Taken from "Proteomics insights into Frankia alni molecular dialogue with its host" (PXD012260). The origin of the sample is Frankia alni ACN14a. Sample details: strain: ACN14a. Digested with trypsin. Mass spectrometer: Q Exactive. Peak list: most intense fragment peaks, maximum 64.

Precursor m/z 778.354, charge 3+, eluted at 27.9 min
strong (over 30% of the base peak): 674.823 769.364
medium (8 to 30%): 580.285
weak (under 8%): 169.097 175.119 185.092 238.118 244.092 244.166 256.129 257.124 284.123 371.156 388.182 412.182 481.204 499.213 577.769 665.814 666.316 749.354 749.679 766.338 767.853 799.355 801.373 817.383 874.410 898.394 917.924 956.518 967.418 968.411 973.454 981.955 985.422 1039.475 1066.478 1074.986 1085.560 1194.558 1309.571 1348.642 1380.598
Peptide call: SPADQSNVADPPRGGDPYGGYGR
Match confidence: 99%
Modified residues: none | Formula: C98H145N31O36 | Explained intensity: 89% | Cleavages seen: 11 of 22 | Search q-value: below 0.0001 | Protein match: FHA domain-containing protein (FRAAL6520, Q0RBP1) | Position in protein: 72-94 | Measured neutral mass: 2332.040 Da
Ions assigned: 175.119 (y1 +R) | 769.364 (y7) | 577.769 (y11 2+) | 1348.642 (y13 +PP) | 674.823 (y13 2+) | 767.853 (y15 2+ +AD) | 817.383 (y16 2+ +V) | 874.410 (y17 2+ +N) | 917.924 (y18 2+ +S) | 981.955 (y19 2+ +Q) | 1039.475 (y20 2+ +D) | 1074.986 (y21 2+ +A) | 185.092 (b2 +SP) | 256.129 (b3 +A) | 371.156 (b4 +D) | 499.213 (b5 +Q) | 799.355 (b8 +SNV) | 985.422 (b10 +AD) | 665.814 (y13-H2O 2+) | 666.316 (y13-NH3 2+) | 973.454 (y19-NH3 2+) | 1066.478 (y21-NH3 2+) | 238.118 (b3-H2O) | 481.204 (b5-H2O) | 967.418 (b10-H2O) | 169.097 (int PA) | 244.092 (int DQ) | 284.123 (int PAD) | 412.182 (int PADQ) | 580.285 (int PPRGGD)